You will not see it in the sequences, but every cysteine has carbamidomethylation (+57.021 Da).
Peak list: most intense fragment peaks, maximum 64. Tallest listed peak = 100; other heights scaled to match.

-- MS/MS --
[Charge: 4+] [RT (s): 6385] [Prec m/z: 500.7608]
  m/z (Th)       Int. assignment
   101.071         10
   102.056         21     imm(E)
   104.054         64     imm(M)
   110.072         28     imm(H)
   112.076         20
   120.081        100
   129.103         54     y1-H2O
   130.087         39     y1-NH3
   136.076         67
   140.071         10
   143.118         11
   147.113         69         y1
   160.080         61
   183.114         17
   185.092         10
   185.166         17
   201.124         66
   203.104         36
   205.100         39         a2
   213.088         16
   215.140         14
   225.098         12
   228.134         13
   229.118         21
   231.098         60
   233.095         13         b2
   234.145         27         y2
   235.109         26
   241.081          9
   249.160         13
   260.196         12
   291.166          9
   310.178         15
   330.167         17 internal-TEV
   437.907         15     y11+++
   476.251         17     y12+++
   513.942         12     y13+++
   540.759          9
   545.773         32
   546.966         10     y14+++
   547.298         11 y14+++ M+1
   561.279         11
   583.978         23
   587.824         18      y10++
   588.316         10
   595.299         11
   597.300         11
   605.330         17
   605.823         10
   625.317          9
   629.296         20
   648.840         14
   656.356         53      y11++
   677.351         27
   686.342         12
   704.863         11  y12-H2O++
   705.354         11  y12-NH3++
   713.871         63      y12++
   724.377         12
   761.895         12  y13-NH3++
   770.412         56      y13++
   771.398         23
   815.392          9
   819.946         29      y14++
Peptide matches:
  MTEVLDHEERVISNLSK, 99%
Modifications: none | Chemical formula: C84H142N24O30S | Theoretical neutral mass: 1999.0044 Da | Precursor mass error: +4.8 ppm | Explained intensity: 43% | Taxon: Homo sapiens | Observed mass: 1999.014 Da

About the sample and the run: Material from Homo sapiens was analysed. Sample details: material: colorectal tissue, microdissected cells (FFPE); clinical group: adenoma. Digestion protease: trypsin. For these spectra the fragmentation method was HCD.